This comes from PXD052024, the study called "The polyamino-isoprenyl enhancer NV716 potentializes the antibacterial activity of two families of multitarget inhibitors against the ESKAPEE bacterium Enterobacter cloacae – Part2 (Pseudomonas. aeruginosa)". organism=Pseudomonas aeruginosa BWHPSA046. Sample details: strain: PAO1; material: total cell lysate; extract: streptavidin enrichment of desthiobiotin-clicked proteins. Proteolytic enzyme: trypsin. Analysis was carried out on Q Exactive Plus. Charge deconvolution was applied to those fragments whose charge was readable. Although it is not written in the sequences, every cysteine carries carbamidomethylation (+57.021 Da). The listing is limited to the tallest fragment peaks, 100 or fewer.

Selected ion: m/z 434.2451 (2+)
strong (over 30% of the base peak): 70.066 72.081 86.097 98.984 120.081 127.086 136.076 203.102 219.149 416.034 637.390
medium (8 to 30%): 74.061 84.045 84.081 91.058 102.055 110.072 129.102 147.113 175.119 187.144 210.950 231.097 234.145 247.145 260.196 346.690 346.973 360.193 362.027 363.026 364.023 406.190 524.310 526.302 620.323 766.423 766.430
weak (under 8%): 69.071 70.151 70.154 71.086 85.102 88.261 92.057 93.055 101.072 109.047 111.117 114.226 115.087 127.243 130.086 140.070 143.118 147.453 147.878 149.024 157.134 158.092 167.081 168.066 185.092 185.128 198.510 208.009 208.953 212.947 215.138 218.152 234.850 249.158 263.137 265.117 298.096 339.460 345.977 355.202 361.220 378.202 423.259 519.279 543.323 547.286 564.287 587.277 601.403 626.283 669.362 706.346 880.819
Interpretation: TEITYIK [99%]
Modifications: none | Elemental formula: C40H66N8O13 | Precursor mass error: +0.8 ppm | Bonds covered: 6 of 6 | Residues whose order the peaks leave open: none
Peak labels: 74.06 a(1)+ | 84.05 immonium E-H2O | 84.08 immonium K-NH3 | 86.10 immonium L/I | 102.06 immonium E | 129.10 y(1)-H2O+ | 130.09 y(1)-NH3+ | 136.08 immonium Y | 147.11 y(1)+ | 203.10 a(2)+ | 231.10 b(2)+ | 260.20 y(2)+ | 360.19 int. ITY-H2O | 378.20 int. ITY | 423.26 y(3)+ | 524.31 y(4)+ | 637.39 y(5)+ | 766.43 y(6)+